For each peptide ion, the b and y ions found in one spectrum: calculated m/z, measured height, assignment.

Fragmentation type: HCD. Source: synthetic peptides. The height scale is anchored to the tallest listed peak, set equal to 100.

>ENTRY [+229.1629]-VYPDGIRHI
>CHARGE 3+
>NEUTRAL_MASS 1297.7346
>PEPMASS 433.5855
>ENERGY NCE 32
peak_mz	I	Ion
132.102	10	y1
269.161	6	y2
269.677	1	y4^2
298.187	23	y5^2
329.239	64	b1
404.227	13	y7^2
425.262	15	y3
485.759	2	y8^2
492.302	100	b2
515.798	42	b7^2
538.346	6	y4
584.327	18	b8^2
595.367	36	y5
704.382	20	b4
710.394	35	y6
761.403	6	b5
807.447	10	y7
874.487	2	b6
970.510	2	y8
//

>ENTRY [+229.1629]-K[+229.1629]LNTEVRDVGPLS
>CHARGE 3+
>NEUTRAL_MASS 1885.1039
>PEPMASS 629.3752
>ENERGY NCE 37
peak_mz	I	Ion
106.050	19	y1
219.134	11	y2
294.218	68	b1^2
316.187	32	y3
350.760	32	b2^2
373.208	13	y4
407.781	56	b3^2
458.305	23	b4^2
472.277	93	y5
522.826	100	b5^2
572.361	37	b6^2
587.428	24	b1
650.411	5	b7^2
707.925	36	b8^2
757.459	17	b9^2
785.969	47	b10^2
834.496	5	b11^2
842.473	24	y8
971.516	7	y9
1044.645	4	b5
1072.563	12	y10
1186.606	9	y11
1299.690	8	y12
//

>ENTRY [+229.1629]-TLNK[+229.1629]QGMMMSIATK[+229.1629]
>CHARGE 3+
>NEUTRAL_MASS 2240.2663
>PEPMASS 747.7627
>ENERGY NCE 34
peak_mz	I	Ion
331.218	25	b1
376.276	59	y1
444.302	22	b2
458.305	20	b4^2
477.323	37	y2
522.334	27	b5^2
548.361	70	y3
550.845	25	b6^2
558.345	9	b3
616.365	100	b7^2
661.445	31	y4
681.886	76	b8^2
790.922	70	b10^2
842.472	9	y11^2
847.464	31	b11^2
879.517	19	y6
882.982	26	b12^2
899.493	17	y12^2
933.506	14	b13^2
956.035	10	y13^2
1010.558	21	y7
1198.620	8	y9
//

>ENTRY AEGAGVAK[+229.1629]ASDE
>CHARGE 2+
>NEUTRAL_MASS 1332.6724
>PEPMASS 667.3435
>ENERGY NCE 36
peak_mz	I	Ion
148.060	6	y1
201.087	33	b2
258.108	55	b3
263.087	13	y2
329.146	6	b4
350.119	3	y3
421.157	3	y4
425.229	2	y6^2
474.764	1	y7^2
485.235	3	b6
503.274	1	y8^2
778.414	38	y5
849.452	100	y6
913.530	7	b8
948.520	16	y7
984.568	2	b9
1005.541	53	y8
1076.578	6	y9
1133.600	23	y10
//

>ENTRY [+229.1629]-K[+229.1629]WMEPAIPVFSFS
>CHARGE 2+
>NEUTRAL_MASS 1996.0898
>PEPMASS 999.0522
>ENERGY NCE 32
peak_mz	I	Ion
253.118	9	y2
340.150	1	y3
487.219	4	y4
587.428	6	b1
601.344	68	b6^2
657.886	100	b7^2
683.340	16	y6
706.412	12	b8^2
755.946	22	b9^2
773.507	3	b2
796.424	1	y7
829.481	4	b10^2
872.997	3	b11^2
904.548	5	b3
1033.590	17	b4
1130.643	2	b5
1201.680	19	b6
1314.764	31	b7
1510.886	2	b9
//

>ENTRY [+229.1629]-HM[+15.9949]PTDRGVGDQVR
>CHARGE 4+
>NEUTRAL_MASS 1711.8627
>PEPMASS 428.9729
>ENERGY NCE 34
peak_mz	I	Ion
175.119	14	y1
184.118	26	b1^2
257.636	17	b2^2
274.187	4	y2
367.229	100	b1
400.542	21	y11^3
402.246	21	y3
437.882	5	b10^3
443.746	17	y8^2
492.250	2	b6^2
501.260	15	y9^2
514.265	6	b2
517.273	3	y4
551.784	26	y10^2
570.295	1	b8^2
574.294	9	y5
600.310	86	y11^2
656.319	2	b10^2
673.828	1	y12^2
730.384	3	y7
//

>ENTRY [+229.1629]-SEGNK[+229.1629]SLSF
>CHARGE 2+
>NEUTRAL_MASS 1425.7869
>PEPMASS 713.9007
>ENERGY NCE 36
peak_mz	I	Ion
166.086	5	y1
253.118	9	y2
317.202	38	b1
446.245	54	b2
487.787	41	b5^2
503.266	15	b3
531.303	100	b6^2
587.845	67	b7^2
617.309	21	b4
631.361	55	b8^2
810.492	13	y5
924.535	6	y6
974.567	4	b5
981.557	26	y7
1061.599	4	b6
1110.599	14	y8
//

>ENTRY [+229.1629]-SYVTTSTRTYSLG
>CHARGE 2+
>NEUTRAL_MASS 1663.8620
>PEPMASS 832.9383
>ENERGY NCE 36
peak_mz	I	Ion
189.123	12	y2
276.155	5	y3
317.202	91	b1
480.266	100	b2
563.309	34	b8^2
579.334	73	b3
613.833	4	b9^2
680.382	36	b4
695.364	13	b10^2
696.367	12	y6
738.880	38	b11^2
781.429	71	b5
795.422	20	b12^2
797.415	10	y7
868.461	30	b6
884.447	18	y8
969.509	14	b7
985.495	24	y9
1086.543	56	y10
1185.611	38	y11
1348.674	31	y12
//